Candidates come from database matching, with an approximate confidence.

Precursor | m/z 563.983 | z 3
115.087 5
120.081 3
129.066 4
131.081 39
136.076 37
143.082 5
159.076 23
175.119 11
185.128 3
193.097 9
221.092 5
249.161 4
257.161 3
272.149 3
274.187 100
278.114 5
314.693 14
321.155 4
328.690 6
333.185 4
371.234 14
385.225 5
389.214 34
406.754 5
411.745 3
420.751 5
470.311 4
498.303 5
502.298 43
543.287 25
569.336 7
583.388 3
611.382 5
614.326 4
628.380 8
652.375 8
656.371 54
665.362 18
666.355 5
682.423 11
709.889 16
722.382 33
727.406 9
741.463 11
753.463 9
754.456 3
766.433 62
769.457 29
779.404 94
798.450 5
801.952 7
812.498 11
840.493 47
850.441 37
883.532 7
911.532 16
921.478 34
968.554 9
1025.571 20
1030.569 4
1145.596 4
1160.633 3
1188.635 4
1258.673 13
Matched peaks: 175.12 (y1); 274.19 (y2); 389.21 (y3); 502.30 (y4); 665.36 (y5); 333.19 (y5^2); 722.38 (y6); 779.40 (y7); 850.44 (y8); 921.48 (y9); 652.38 (y12^2); 709.89 (y13^2); 766.43 (y14^2); 801.95 (y15^2); 159.08 (b2); 543.29 (b5); 272.15 (b5^2); 656.37 (b6); 328.69 (b6^2); 769.46 (b7); 840.49 (b8); 420.75 (b8^2); 911.53 (b9); 968.55 (b10); 1025.57 (b11); 1188.64 (b12); 257.16 (y2-NH3); 411.75 (b8-H2O^2); 131.08 (a2); 628.38 (a6); 741.46 (a7); 812.50 (a8); 883.53 (a9); 1160.63 (a12); 115.09 (internal-AA-CO); 129.07 (internal-AG); 143.08 (internal-AA); 185.13 (internal-AL); 193.10 (internal-GY-CO); 221.09 (internal-GY); 278.11 (internal-GGY); 498.30 (internal-LDRI); 136.08 (imm(Y))
Rank 1: SALDRIIAAGGYIDVR
ID confidence: 0.99
Modifications: none
Elemental formula: C74H124N22O23
Calculated monoisotopic mass: 1688.9210 Da
Explained intensity: 87%
Backbone bonds with an ion: 15 of 15
Protein match: 4Fe-4S ferredoxin iron-sulfur binding domain protein (Amuc_0984, B2UQS8)
Residues: 122-137
Species: Akkermansia muciniphila
Measured neutral mass: 1688.927 Da

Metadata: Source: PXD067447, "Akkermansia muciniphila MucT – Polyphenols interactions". The origin of the sample is Akkermansia muciniphila ATCC BAA-835. Sample details: strain: MucT (ATCC BAA-835); material: cells; medium: basal medium; treatment: vehicle control; time: 21 h. Cleaved with trypsin. Precursors were fragmented using HCD; instrument: Orbitrap Exploris 480.